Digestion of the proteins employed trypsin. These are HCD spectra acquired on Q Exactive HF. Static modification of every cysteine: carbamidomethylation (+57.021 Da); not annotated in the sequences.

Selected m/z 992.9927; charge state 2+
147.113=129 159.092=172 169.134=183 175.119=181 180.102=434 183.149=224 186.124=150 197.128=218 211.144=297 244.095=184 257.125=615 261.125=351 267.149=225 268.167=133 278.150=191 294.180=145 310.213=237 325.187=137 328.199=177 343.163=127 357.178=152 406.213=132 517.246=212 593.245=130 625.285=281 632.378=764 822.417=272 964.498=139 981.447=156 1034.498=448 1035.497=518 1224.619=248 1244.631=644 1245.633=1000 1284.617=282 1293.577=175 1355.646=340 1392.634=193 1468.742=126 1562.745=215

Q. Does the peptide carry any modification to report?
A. Yes, oxidation on M2.

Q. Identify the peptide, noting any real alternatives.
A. LM[Oxidation]QQIAGFVNEISDEFK, 0.99

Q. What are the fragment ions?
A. {"147.113": "y(1)", "197.128": "b(2)-CH4SO", "261.125": "b(2)", "294.180": "y(2)", "325.187": "b(3)-CH4SO", "343.163": "int(VNE)", "357.178": "int(NEI)", "517.246": "b(4)", "625.285": "y(5)", "981.447": "y(8)", "1284.617": "y(11)", "1355.646": "y(12)", "1468.742": "y(13)", "1562.745": "b(14)"}